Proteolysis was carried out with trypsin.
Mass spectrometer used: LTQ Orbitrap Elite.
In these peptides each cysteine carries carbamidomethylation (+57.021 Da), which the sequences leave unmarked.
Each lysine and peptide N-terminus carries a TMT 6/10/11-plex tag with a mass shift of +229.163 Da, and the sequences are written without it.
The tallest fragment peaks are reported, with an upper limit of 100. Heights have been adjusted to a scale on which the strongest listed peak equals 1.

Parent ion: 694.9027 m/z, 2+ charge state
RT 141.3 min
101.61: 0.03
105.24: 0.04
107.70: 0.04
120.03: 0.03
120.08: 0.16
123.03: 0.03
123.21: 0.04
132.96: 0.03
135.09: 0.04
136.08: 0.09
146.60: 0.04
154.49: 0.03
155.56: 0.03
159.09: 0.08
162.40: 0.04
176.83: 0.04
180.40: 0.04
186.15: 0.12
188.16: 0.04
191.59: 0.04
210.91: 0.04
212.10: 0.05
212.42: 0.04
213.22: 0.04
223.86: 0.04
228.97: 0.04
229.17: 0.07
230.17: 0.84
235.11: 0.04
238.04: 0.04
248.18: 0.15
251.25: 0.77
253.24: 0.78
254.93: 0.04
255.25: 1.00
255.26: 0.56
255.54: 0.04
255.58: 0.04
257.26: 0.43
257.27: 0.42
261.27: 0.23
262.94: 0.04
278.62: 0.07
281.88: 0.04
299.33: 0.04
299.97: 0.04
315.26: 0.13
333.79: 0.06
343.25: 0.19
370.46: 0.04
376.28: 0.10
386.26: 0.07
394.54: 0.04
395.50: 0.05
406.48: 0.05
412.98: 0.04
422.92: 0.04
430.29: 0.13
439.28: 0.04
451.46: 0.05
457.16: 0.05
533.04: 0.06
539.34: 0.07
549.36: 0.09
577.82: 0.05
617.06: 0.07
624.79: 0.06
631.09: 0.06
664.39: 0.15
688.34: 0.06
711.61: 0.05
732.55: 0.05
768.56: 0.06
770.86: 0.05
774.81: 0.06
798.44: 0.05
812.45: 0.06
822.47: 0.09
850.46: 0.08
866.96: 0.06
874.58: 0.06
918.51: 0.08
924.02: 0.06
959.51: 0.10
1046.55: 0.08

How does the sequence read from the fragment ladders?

From precursor m/z 694.9027 and charge 2+, the neutral mass comes to 1387.791 Da.

From a start of water plus a proton (19.018), the y ions read from the C-terminal end:
y1 376.28: +357.26 = K(+229.16)
y2 539.34: +163.06 = Y
y4 812.45: +273.11 = possibly C(+57.02) + L/I, or S + W
y5 959.51: +147.06 = F
y6 1046.55: +87.04 = S
Difference between MH+ and the last y ion: 342.25 = L/I with the terminal +229.16

Reading the b ions from the N-terminus, with a proton (1.007) as the start:
b1 343.25: +342.24 = L/I with the terminal +229.16
b2 430.29: +87.04 = S
b4 664.39: +234.10 = possibly A + Y, or F + S, or H + P
b5 850.46: +186.07 = W
From the last b ion up to MH+ less water: 520.33 = possibly K(+229.16) + Y

Between the cleavages of b 664.39 and y 812.45, by the precursor mass: 87.03 = S

The matching sequence is LSFSWYK, which has a calculated mass of 1387.791 Da. The masses do not tell L from I, so that choice is not read from the ladders.

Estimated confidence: 98%
Explained peaks: imm. F (120.08), imm. Y (136.08), imm. W (159.09), tag ion (230.17), a1 (315.26), b1 (343.25), y1 (376.28), b2 (430.29), y2 (539.34), a3 (549.36), b4 (664.39), y4 (812.45), a5 (822.47), b5 (850.46), y5 (959.51), y6 (1046.55)